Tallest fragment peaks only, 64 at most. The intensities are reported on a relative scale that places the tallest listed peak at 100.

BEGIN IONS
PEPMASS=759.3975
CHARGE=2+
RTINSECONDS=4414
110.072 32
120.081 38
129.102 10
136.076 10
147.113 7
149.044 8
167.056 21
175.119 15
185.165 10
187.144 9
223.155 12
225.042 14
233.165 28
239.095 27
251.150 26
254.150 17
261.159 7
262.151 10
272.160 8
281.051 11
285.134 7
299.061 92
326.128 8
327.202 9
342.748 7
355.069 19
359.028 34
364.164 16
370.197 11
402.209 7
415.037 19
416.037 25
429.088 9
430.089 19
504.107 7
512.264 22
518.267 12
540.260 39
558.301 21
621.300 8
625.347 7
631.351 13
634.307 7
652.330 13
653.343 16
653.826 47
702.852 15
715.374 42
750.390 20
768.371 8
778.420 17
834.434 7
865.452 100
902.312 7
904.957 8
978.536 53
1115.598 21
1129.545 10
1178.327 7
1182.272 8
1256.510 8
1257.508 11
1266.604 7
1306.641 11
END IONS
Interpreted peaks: 110.072 [imm H]; 120.081 [imm F]; 175.119 [y(1)]; 187.144 [a(2)]; 254.150 [b(3)-H2O]; 272.160 [b(3)]; 326.128 [GMH internal]; 512.264 [a(5)]; 518.267 [y(4)]; 540.260 [b(5)]; 558.301 [y(9)²⁺]; 625.347 [a(6)]; 631.351 [y(5)]; 652.330 [y(11)²⁺]; 653.343 [b(6)]; 702.852 [y(12)²⁺]; 750.390 [p-H2O²⁺]; 778.420 [y(6)]; 865.452 [y(7)]; 978.536 [y(8)]; 1115.598 [y(9)]
Matches:
* LTGMHISFITNQR (prob. 99%)
Modified residues: none | Elemental formula: C66H108N20O19S | Share of listed intensity explained: 42% | Precursor neutral mass: 1516.780 Da
Probably co-isolated: IFDDEEFSAVGC(+57.02)K, 2+, precursor 758.84. Ions: 147.113 [y(1)]; 261.159 [b(2)]; 364.164 [y(3)]; 621.300 [y(6)]; 768.371 [y(7)]; 1256.510 [y(11)]

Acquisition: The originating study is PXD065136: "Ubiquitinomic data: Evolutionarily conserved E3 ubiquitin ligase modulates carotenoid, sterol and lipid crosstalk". Taxon: Phaffia rhodozyma. Experimental condition: strain: CBS 6938; genotype: wild type; material: cells; time: 12 h culture; extract: K-ε-GG ubiquitin remnant peptide enrichment. The protease used was trypsin. How were the spectra acquired? On Q Exactive HF-X, using HCD.